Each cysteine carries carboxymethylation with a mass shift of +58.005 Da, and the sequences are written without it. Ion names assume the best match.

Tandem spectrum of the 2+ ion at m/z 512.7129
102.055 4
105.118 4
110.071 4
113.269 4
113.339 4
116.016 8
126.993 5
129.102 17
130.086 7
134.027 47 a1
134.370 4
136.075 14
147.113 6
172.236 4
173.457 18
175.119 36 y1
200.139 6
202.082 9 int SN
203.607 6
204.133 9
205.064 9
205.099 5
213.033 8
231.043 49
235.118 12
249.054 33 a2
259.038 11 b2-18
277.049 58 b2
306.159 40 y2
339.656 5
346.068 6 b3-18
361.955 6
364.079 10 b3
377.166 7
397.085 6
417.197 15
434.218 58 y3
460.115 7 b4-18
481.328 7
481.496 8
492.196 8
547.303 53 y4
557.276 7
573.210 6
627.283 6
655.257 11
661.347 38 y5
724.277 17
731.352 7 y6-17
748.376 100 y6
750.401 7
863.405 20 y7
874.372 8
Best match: CDSNLQMR
P(correct): 0.99
Molecular formula: C38H65N13O16S2
Precursor error: -0.1 ppm
Bond coverage: 7 of 7
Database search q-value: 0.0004
Protein match: Integrin alpha-3 (Itga3, Q62470)
Position in protein: 622-629
Organism: Mus musculus
Order not shown by the fragments: none

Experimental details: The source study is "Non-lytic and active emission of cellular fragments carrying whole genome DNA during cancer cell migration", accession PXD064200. Species sampled: Mus musculus. Protein digestion was performed with trypsin. Data acquired on Orbitrap Fusion.